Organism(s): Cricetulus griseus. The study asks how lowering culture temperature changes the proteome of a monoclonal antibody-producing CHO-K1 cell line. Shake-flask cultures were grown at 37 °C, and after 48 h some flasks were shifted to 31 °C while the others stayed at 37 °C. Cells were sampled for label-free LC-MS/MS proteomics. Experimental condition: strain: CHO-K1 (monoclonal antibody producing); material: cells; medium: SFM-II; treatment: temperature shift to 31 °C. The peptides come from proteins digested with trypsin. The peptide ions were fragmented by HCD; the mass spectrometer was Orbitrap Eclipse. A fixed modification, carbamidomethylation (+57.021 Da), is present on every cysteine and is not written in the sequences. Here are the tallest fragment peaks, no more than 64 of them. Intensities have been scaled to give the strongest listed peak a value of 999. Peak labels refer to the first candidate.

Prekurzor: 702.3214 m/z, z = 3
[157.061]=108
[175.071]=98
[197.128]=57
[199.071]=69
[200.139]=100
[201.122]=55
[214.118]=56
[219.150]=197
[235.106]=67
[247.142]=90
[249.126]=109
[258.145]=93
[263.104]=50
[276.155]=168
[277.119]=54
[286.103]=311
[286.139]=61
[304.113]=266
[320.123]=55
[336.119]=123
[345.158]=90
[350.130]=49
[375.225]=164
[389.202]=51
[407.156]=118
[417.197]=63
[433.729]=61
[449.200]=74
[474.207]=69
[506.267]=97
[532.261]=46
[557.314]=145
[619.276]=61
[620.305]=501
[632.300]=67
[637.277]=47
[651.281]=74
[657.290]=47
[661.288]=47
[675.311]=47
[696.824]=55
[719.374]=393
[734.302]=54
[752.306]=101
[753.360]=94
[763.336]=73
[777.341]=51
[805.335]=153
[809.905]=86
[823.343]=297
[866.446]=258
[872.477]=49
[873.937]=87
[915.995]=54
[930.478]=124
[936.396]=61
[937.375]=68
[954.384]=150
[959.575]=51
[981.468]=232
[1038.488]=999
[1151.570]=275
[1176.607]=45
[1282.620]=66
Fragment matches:
* 276.155 = y2 +EK
* 375.225 = y3 +V
* 506.267 = y4 +M
* 620.305 = y5 +N
* 719.374 = y6 +V
* 866.446 = y7 +F
* 433.729 = y7^2
* 981.468 = y8 +D
* 1038.488 = y9 +G
* 1151.570 = y10 +L
* 1282.620 = y11 +M
* 175.071 = b2 +SS
* 304.113 = b3 +E
* 417.197 = b4 +I
* 637.277 = b6 +GY
* 752.306 = b7 +D
* 823.343 = b8 +A
* 954.384 = b9 +M
* 258.145 = y2-H2O
* 157.061 = b2-H2O
* 286.103 = b3-H2O
* 619.276 = b6-H2O
* 734.302 = b7-H2O
* 805.335 = b8-H2O
* 389.202 = a4
* 214.118 = int VN
* 219.150 = int FV-CO
* 235.106 = int DF-CO
* 247.142 = int FV
* 263.104 = int DF
* 286.139 = int LGD
* 320.123 = int GDF
* 336.119 = int GYD
* 345.158 = int VNM
* 407.156 = int GYDA
* 449.200 = int IGYD
Possible peptides:
* SSEIGYDAMLGDFVNMVEK: 99%
PTMs: none; Chemical formula: C91H141N21O32S2; Error: -3.3 ppm; Matched intensity: 76%; Backbone bonds with an ion: 15 of 18; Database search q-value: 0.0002; Specificity: one end was not made by the enzyme